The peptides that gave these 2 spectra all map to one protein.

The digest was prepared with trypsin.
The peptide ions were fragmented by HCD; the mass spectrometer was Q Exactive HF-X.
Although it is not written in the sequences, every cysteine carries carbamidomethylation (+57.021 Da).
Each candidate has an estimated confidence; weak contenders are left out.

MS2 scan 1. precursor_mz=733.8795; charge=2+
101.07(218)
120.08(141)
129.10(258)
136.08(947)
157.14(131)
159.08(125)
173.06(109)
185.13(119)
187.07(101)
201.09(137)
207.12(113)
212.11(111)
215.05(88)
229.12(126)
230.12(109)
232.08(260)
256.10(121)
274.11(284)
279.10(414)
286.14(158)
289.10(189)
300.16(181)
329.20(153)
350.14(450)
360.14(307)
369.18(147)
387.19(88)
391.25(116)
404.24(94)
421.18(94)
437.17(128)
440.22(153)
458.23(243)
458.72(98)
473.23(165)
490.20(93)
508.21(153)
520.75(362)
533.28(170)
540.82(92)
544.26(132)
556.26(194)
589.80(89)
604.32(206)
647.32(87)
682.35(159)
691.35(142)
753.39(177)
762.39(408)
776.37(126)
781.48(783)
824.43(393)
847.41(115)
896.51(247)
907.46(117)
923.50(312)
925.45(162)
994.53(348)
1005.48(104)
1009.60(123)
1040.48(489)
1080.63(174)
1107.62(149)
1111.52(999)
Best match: ACQLAVAAGTDYVK
Posterior probability: 99%
Peak annotations: imm. Q at 101.07, y1-H2O at 129.10, imm. Y at 136.08, AGT-H2O internal at 212.11, AGT internal at 230.12, b2 at 232.08, GTD-H2O internal at 256.10, GTD internal at 274.11, b3 at 360.14, GTDY internal at 437.17, b4 at 473.23, b5 at 544.26, y6 at 682.35, y7 at 753.39, y8 at 824.43, y9 at 923.50, y10 at 994.53, y11 at 1107.62

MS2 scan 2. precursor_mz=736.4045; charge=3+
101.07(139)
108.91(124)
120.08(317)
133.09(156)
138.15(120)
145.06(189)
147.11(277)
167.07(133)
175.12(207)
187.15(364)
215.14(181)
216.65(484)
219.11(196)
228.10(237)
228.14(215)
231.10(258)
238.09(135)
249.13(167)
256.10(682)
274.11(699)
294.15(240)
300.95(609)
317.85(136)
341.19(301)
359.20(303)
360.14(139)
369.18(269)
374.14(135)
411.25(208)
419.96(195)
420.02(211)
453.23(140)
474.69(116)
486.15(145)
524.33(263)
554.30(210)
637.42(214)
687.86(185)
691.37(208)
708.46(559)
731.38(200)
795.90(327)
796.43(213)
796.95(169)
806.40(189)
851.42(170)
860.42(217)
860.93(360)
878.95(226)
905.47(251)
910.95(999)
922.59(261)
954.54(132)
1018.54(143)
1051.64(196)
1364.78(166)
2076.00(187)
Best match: SGNDELVQAEIETIAILVHR
Posterior probability: 99%
Peak annotations: imm. Q at 101.07, b2 at 145.06, y1 at 175.12, b4 at 374.14, y3 at 411.25, b5-NH3 at 486.15, y4 at 524.33, y5 at 637.42, y6 at 708.46, y8 at 922.59, y9 at 1051.64, y12 at 1364.78

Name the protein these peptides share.
Deoxyribose-phosphate aldolase (deoC, A0A1D2KKX9, Brochothrix thermosphacta).

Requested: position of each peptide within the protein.
SGNDELVQAEIETIAILVHR (99-118), ACQLAVAAGTDYVK (140-153).

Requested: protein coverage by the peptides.
16% coverage, from 34 of 214 residues.